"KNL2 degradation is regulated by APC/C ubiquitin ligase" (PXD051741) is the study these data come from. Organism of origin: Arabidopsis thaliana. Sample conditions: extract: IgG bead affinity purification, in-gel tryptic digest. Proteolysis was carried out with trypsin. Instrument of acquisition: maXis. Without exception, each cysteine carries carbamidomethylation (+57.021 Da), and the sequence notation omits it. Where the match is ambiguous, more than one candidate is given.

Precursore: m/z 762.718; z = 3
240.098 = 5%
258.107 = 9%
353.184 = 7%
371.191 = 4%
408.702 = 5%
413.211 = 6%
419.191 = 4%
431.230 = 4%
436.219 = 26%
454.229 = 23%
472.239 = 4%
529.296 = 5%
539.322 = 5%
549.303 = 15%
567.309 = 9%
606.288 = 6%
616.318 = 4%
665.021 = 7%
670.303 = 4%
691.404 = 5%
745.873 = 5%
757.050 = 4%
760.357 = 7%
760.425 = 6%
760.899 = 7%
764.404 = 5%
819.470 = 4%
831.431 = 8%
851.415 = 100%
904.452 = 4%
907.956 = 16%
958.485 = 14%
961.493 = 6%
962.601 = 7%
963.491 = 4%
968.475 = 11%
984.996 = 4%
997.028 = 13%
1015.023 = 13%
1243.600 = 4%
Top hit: EQLTIPDFVFQHDLEVNGGK
Probability: 90%
Modifications: none | Matched intensity: 60% | Measured neutral mass: 2285.132 Da
Annotated peaks:
240.098 = 5% "b2-H2O"
258.107 = 9% "b2"
353.184 = 7% "b3-H2O"
371.191 = 4% "b3"
408.702 = 5% "unknown"
413.211 = 6% "unknown"
419.191 = 4% "unknown"
431.230 = 4% "unknown"
436.219 = 26% "unknown"
454.229 = 23% "b4-H2O"
472.239 = 4% "b4"
529.296 = 5% "unknown"
539.322 = 5% "unknown"
549.303 = 15% "unknown"
567.309 = 9% "b5-H2O"
606.288 = 6% "int(PDFVF)"
616.318 = 4% "unknown"
665.021 = 7% "unknown"
670.303 = 4% "unknown"
691.404 = 5% "unknown"
745.873 = 5% "unknown"
757.050 = 4% "precursor-NH3³⁺"
760.357 = 7% "unknown"
760.425 = 6% "unknown"
760.899 = 7% "unknown"
764.404 = 5% "unknown"
819.470 = 4% "unknown"
831.431 = 8% "y8"
851.415 = 100% "y15²⁺"
904.452 = 4% "unknown"
907.956 = 16% "y16²⁺"
958.485 = 14% "y17²⁺"
961.493 = 6% "unknown"
962.601 = 7% "unknown"
963.491 = 4% "unknown"
968.475 = 11% "y9"
984.996 = 4% "unknown"
997.028 = 13% "unknown"
1015.023 = 13% "y18²⁺"
1243.600 = 4% "y11"